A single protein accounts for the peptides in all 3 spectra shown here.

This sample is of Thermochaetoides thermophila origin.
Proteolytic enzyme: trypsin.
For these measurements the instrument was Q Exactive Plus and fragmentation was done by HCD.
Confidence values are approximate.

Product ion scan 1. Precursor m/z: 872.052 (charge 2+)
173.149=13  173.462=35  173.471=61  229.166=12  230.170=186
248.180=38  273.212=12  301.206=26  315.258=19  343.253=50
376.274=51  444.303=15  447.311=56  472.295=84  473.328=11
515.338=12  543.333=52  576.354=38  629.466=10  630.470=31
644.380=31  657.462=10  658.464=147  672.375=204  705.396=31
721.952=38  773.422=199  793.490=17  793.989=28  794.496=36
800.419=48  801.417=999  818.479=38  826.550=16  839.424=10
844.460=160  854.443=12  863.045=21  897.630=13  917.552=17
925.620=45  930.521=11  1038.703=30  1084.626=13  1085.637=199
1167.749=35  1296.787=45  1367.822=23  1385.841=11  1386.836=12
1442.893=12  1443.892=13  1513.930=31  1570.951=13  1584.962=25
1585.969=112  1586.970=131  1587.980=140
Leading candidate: [+229.1629]-AK[+229.1629]PAVIEEAK[+229.1629] (confident, 99%)
Ion assignments:
376.27,y1
447.31,y2
576.35,y3
705.40,y4
818.48,y5
917.55,y6
1085.64,y8
1442.89,y9
721.95,y9 2+
301.21,b1
658.46,b2
826.55,b4
925.62,b5
1038.70,b6
1167.75,b7
1296.79,b8
1367.82,b9
273.21,a1
630.47,a2
897.63,a5
863.05,p-H2O 2+
230.17,cleaved tag
1443.89,y9 13C

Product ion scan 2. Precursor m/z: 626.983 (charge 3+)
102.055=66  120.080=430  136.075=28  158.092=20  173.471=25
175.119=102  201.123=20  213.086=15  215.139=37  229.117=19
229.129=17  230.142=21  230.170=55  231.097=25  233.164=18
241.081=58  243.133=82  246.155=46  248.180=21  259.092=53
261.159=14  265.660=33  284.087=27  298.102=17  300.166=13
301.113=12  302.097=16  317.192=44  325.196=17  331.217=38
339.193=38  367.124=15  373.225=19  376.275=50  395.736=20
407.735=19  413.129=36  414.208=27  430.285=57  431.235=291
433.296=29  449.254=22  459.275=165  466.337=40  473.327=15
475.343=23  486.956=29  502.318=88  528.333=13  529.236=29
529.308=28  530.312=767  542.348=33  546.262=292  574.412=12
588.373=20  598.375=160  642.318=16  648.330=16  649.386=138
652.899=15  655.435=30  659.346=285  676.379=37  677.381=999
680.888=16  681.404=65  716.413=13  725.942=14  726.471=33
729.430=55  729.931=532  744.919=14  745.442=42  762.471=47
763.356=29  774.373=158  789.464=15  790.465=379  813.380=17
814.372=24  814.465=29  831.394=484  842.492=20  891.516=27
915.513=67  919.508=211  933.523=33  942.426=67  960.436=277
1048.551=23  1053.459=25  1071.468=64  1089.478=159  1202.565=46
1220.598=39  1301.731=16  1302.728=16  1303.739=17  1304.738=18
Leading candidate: [+229.1629]-TQAFLEEGDLDNAAR (confident, 99%)
Ion assignments:
175.12,y1
246.16,y2
317.19,y3
431.24,y4
546.26,y5
659.35,y6
774.37,y7
831.39,y8
960.44,y9
1089.48,y10
1202.57,y11
331.22,b1
459.28,b2
530.31,b3
677.38,b4
790.47,b5
919.51,b6
1048.55,b7
1220.60,b9
158.09,y1-NH3
229.13,y2-NH3
300.17,y3-NH3
414.21,y4-NH3
529.24,y5-NH3
642.32,y6-NH3
813.38,y8-H2O
814.37,y8-NH3
942.43,y9-H2O
1071.47,y10-H2O
502.32,a3
649.39,a4
762.47,a5
891.52,a6
201.12,internal-DL-CO
215.14,internal-LE-CO
229.12,internal-DL
231.10,internal-EE-CO
233.16,internal-FL-CO
241.08,internal-EE-H2O
243.13,internal-LE
259.09,internal-EE
261.16,internal-FL
284.09,internal-EGD-H2O
301.11,internal-DNA
302.10,internal-EGD
102.06,Imm-E
120.08,Imm-F
230.17,cleaved tag

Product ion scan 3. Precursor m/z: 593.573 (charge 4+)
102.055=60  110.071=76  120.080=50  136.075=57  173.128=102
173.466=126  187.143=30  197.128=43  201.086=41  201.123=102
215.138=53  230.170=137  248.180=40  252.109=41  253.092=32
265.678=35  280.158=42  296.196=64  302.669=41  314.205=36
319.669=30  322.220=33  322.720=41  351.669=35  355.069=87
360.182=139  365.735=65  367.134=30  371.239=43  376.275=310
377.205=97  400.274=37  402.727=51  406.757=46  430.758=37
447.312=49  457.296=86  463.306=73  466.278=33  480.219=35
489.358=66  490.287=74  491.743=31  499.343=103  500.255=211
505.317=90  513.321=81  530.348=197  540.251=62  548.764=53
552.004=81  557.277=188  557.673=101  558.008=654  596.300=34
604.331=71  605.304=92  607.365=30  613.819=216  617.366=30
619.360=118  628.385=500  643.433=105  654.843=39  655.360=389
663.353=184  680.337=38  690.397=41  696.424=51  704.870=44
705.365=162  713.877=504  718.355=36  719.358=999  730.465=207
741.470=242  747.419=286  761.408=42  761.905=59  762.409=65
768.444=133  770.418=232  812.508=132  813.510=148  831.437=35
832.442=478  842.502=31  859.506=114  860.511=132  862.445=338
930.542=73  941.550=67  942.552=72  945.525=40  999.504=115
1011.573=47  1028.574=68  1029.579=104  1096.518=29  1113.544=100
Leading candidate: [+229.1629]-M[+15.9949]LNDIITVINHDGANEK[+229.1629] (confident, 99%)
Ion assignments:
376.28,y1
505.32,y2
619.36,y3
690.40,y4
747.42,y5
862.45,y6
999.50,y7
500.26,y7 2+
1113.54,y8
557.28,y8 2+
613.82,y9 2+
663.35,y10 2+
713.88,y11 2+
770.42,y12 2+
377.21,b1
490.29,b2
604.33,b3
719.36,b4
832.44,b5
945.53,b6
491.74,y7-NH3 2+
1096.52,y8-NH3
548.76,y8-NH3 2+
605.30,y9-NH3 2+
654.84,y10-NH3 2+
704.87,y11-H2O 2+
705.37,y11-NH3 2+
761.41,y12-H2O 2+
761.91,y12-NH3 2+
655.36,b4-CH4SO
768.44,b5-CH4SO
173.13,internal-TV-CO
187.14,internal-IT-CO
197.13,internal-IT-H2O
201.12,internal-TV
215.14,internal-IT
252.11,internal-NH
253.09,internal-HD
296.20,internal-ITV-H2O
314.21,internal-ITV
367.13,internal-NHD
480.22,internal-INHD
102.06,Imm-E
110.07,Imm-H
230.17,cleaved tag
762.41,y12-NH3 2+ 13C

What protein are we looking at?
MICOS complex subunit MIC60 (CTHT_0073820, G0SHY5, Chaetomium thermophilum).

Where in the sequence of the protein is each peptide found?
AKPAVIEEAK (225-234), MLNDIITVINHDGANEK (333-349), TQAFLEEGDLDNAAR (632-646).

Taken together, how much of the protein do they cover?
That is 42 of 693 residues, so 6%.